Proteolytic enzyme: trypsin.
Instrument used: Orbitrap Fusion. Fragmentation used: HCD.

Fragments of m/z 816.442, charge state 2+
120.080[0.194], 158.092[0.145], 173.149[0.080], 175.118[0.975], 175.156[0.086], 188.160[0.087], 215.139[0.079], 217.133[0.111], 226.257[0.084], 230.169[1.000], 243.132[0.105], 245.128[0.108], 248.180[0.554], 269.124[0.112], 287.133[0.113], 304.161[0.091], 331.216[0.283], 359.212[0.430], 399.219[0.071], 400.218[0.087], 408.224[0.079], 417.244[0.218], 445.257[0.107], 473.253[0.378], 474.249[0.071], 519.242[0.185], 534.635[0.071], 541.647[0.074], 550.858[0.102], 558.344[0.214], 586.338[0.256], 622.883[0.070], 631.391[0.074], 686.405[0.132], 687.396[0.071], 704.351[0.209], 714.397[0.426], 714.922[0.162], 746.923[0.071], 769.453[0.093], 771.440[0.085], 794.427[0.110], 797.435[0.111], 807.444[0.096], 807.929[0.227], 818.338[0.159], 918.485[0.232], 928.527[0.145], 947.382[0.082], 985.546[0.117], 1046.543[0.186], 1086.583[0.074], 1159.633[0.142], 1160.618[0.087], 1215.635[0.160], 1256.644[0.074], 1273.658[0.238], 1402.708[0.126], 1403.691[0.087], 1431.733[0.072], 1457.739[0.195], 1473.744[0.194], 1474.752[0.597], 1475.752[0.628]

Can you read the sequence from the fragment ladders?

With a charge of 2+, the precursor at m/z 816.442 amounts to 1630.869 Da as a neutral molecule.

The y ions, taken from the C-terminus, build up from water plus a proton (19.018):
y1 175.118: +156.100 = R
y2 304.161: +129.043 = E
y3 417.244: +113.083 = L/I
y ion 704.351: +287.107 = a mass that would fit T + W
y ion 918.485: +214.134 = a mass that would fit L/I + T
y ion 1046.543: +128.058 = Q
y ion 1159.633: +113.090 = L/I
y ion 1273.658: +114.025 = N
From the last y ion to the whole peptide (MH+): 358.22 = E with the terminal +229.16

b-ion ladder, read starting at the N-terminus, from a single proton (1.007):
b1 359.212: +358.205 = E with the terminal +229.16
b2 473.253: +114.041 = N
b3 586.338: +113.085 = L/I
b4 714.397: +128.059 = Q
b6 928.527: +214.130 = a mass that would fit L/I + T
b7 985.546: +57.019 = G
b9 1215.635: +230.089 = a mass that would fit E + T, or M + V
Gap from the last b ion to MH+ - H2O: 398.23 = a stretch that the mass alone does not identify

Reading, N- to C-terminus: (+229.16)-ENLQ[gap 214.130]G[gap 230.089]LER (unresolved stretches are given as masses). L stands for leucine or isoleucine, which have the same mass.

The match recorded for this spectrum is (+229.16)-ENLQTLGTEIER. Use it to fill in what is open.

TL accounts for the 214.130 gap (calc. 214.132).
TE accounts for the 230.089 gap (calc. 230.090).
Peptide mass: 1630.873 Da (calculated).

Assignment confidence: 0.99
Ion assignments:
158.092  y1-17
175.118  y1
215.139  int. TL
230.169  intact tag
243.132  int. EI
287.133  y2-17
304.161  y2
331.216  a1
359.212  b1
400.218  y3-17
417.244  y3
445.257  a2
473.253  b2
558.344  a3
586.338  b3
686.405  a4
704.351  y6
714.397  b4
797.435  b5-18
807.929  precursor-17^2+
918.485  y8
928.527  b6
985.546  b7
1046.543  y9
1159.633  y10
1215.635  b9
1256.644  y11-17
1273.658  y11